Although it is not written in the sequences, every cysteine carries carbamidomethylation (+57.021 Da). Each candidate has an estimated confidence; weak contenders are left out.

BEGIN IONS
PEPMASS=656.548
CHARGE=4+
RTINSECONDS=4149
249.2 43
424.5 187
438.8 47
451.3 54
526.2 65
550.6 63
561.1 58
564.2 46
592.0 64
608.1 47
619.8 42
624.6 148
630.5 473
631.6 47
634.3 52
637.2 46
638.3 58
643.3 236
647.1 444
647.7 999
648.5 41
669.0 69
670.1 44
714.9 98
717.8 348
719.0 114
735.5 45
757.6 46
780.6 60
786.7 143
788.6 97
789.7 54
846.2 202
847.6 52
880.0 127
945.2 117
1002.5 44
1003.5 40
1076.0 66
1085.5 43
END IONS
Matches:
1) CPVDHTMFSSGM[Oxidation]IPPREDTSSQK (30%)
2) CPVDHTM[Oxidation]FSSGMIPPREDTSSQK (30%)
The fragments leave the site open.
Neutral mass: 2622.163 Da
Ion assignments for the first candidate:
* 788.6 = b14(2+)

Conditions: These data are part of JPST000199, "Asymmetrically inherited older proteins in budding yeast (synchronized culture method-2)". organism=Saccharomyces cerevisiae. The study seeks yeast proteins whose older copies are preferentially retained by mother cells at division, which may contribute to replicative aging. Virgin G1 cells were grown through one synchronized cycle while newly synthesized proteins were labelled with stable-isotope amino acids; mother and daughter cells were then separated and their proteomes analysed in three datasets, each fractionated. Recorded for this sample: run type: fraction series; material: daughter cells; time: one synchronized cell cycle from virgin G1 cells; fraction: 3. Peptides were generated by digestion with trypsin. MS/MS acquired on LTQ Orbitrap. Fragments were measured at unit resolution, so match them within 0.5 m/z.